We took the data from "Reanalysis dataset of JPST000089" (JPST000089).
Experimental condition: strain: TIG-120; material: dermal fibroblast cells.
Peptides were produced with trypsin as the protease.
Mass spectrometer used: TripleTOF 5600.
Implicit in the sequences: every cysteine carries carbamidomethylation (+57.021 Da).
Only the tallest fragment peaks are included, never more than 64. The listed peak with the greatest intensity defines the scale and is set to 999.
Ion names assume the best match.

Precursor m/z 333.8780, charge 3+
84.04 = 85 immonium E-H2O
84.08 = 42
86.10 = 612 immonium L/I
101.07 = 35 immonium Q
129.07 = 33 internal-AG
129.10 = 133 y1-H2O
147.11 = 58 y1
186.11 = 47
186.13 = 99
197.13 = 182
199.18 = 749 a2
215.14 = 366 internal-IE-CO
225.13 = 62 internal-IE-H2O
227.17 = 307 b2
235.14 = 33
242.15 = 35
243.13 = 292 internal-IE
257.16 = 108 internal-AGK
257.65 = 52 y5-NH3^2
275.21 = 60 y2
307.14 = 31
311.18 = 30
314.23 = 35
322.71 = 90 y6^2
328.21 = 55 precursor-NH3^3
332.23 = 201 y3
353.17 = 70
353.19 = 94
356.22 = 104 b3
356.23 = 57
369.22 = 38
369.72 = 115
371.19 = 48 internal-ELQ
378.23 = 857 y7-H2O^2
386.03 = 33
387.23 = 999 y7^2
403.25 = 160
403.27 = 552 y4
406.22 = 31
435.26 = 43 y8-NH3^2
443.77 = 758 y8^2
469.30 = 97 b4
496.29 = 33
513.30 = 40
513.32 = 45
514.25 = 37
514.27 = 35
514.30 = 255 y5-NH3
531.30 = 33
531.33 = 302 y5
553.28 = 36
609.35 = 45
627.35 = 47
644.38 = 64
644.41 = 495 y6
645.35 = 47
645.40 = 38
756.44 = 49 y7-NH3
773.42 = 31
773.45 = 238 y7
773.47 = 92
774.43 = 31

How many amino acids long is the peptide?
9 residues long.

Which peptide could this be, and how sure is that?
LIELQAGKK - 0.99

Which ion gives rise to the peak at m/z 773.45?
m/z 773.45 represents y7, namely the last 7 residues (ELQAGKK), charge 1+.

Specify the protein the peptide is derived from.
Glucosidase 2 subunit beta (PRKCSH, P14314), residues 159 to 167.